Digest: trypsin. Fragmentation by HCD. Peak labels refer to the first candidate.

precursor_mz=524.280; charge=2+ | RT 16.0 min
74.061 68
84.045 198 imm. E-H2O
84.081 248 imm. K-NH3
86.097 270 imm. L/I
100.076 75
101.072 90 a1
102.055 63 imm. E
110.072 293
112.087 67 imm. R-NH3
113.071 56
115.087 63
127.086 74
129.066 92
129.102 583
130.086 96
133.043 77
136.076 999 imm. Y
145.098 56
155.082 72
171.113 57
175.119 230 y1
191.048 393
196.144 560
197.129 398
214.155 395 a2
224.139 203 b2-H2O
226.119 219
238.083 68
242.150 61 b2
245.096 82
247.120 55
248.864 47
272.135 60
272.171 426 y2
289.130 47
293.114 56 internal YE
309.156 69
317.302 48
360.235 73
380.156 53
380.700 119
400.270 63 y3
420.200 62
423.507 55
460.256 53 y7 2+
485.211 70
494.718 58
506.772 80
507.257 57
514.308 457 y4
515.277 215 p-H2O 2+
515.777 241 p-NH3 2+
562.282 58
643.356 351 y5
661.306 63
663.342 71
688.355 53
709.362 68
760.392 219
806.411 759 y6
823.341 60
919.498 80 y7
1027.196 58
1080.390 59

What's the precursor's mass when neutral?
That works out to 1046.545 Da: (m/z − 1.00728) × 2.

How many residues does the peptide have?
It contains 8 residues.

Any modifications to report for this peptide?
No, there is none to report.

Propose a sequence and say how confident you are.
QLYENKPR (90%)

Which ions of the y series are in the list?
y1, y2, y3, y4, y5, y6 and y7.

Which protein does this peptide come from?
Neurotensin/neuromedin N (NTS, P30990), residues 151 to 158.